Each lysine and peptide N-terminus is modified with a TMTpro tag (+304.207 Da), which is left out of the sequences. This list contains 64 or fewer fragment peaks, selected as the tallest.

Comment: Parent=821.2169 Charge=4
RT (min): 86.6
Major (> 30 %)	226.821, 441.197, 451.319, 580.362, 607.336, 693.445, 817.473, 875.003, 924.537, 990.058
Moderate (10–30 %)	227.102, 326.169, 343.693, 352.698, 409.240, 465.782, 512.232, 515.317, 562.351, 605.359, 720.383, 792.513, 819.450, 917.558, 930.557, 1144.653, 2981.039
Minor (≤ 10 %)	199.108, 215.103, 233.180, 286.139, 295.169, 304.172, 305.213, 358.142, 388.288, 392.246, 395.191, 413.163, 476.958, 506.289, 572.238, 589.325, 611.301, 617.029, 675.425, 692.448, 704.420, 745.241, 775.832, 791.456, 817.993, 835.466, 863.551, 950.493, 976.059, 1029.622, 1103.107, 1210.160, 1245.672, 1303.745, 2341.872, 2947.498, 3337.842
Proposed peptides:
1. SNTPILVDGKDVMPEVN(+0.98)AVLEK: toss-up
2. SNTPIIVDGKDVMPEVN(+0.98)AVLEK: toss-up
Marked peaks for the first candidate: 199.11 is int. TP | 215.10 is int. VD | 227.10 is int. PE | 286.14 is int. VN(+0.98)A | 305.21 is cleaved tag | 326.17 is int. PEV | 358.14 is int. MPE | 392.25 is b1 | 441.20 is int. PEVN(+0.98) | 451.32 is y1 | 506.29 is b2 | 512.23 is int. PEVN(+0.98)A | 562.35 is y2-H2O | 580.36 is y2 | 589.33 is b3-H2O | 605.36 is int. DGK | 607.34 is b3 | 611.30 is int. PEVN(+0.98)AV | 693.45 is y3 | 704.42 is int. VDGK | 720.38 is int. DGKD | 792.51 is y4 | 817.47 is b5 | 863.55 is y5 | 875.00 is b11 2+ | 924.54 is b12 2+ | 930.56 is b6 | 990.06 is b13 2+ | 1029.62 is b7 | 1103.11 is b15 2+ | 1144.65 is b8 | 1210.16 is b17 2+ | 1245.67 is b18 2+ | 1303.75 is y9

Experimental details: Proteins were cut into peptides with trypsin. Recorded on Orbitrap Fusion Lumos.